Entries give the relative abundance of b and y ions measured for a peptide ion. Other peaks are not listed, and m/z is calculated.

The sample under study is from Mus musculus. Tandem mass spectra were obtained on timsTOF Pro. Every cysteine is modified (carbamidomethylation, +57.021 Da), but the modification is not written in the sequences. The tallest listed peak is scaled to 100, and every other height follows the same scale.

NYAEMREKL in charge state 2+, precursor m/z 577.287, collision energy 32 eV
1039.524: 70 [y8+],
1022.472: 75 [b8+],
894.377: 25 [b7+],
876.461: 100 [y7+],
805.424: 85 [y6+],
765.335: 39 [b6+],
676.381: 62 [y5+],
545.341: 86 [y4+],
478.193: 45 [b4+],
349.151: 93 [b3+]

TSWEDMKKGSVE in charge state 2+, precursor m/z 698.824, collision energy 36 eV
1022.482: 100 [y9+],
893.440: 98 [y8+],
878.371: 65 [b7+],
778.413: 22 [y7+],
647.372: 76 [y6+],
519.277: 84 [y5+],
391.182: 84 [y4+]

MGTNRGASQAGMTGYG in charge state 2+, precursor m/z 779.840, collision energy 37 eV
1031.469: 19 [b11+],
974.447: 80 [b10+],
903.410: 79 [b9+],
871.361: 50 [y9+],
784.329: 10 [y8+],
775.352: 40 [b8+],
688.320: 100 [b7+],
656.271: 28 [y7+],
617.282: 39 [b6+],
585.234: 83 [y6+],
560.261: 10 [b5+],
528.212: 75 [y5+],
397.172: 64 [y4+],
296.124: 89 [y3+]

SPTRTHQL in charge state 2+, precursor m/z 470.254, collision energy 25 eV
808.406: 12 [b7+],
755.416: 61 [y6+],
680.347: 100 [b6+],
654.368: 73 [y5+],
543.289: 52 [b5+],
498.267: 66 [y4+],
442.241: 76 [b4+],
397.219: 75 [y3+]

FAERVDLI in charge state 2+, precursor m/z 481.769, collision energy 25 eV
831.436: 25 [b7+],
815.462: 39 [y7+],
744.425: 60 [y6+],
718.352: 100 [b6+],
615.382: 31 [y5+],
603.325: 14 [b5+]